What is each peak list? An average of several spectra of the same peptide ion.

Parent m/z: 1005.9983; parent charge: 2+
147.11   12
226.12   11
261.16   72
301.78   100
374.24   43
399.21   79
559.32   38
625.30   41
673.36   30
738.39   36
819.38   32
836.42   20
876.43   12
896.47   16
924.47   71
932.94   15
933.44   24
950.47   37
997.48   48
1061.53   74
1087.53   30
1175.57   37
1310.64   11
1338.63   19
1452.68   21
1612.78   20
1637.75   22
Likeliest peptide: NQRPELWHNYNGQINK
Confidence in the match: 0.99
Lower-ranked matches: none found
Molecular formula: C88H131N29O26; Share of listed intensity explained: 89%; Backbone bonds with an ion: 11 of 15; From protein: Sulfate adenylyltransferase subunit 2 (cysD, P21156); Protein positions: 162-177; Species: Escherichia coli; Order not shown by the fragments: N1-R3, P4-E5, G12-Q13
Ion assignments:
- y1 +K, 147.11
- y2 +N, 261.16
- y3 +I, 374.24
- y5 +GQ, 559.32
- y6 +N, 673.36
- y7 +Y, 836.42
- y8 +N, 950.47
- y9 +H, 1087.53
- y13, 1612.78
- b3 +NQR, 399.21
- b5 +PE, 625.30
- b6 +L, 738.39
- b7 +W, 924.47
- b8 +H, 1061.53
- b9 +N, 1175.57
- b10 +Y, 1338.63
- b11 +N, 1452.68
- b13 +GQ, 1637.75
- b13++, 819.38
- b15++ +IN, 932.94
- y8-NH3, 933.44
- y14-NH3++, 876.43
- a7, 896.47
- a10, 1310.64
- parent-NH3++, 997.48

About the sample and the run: The sample derives from Escherichia coli. The fragments were produced by HCD.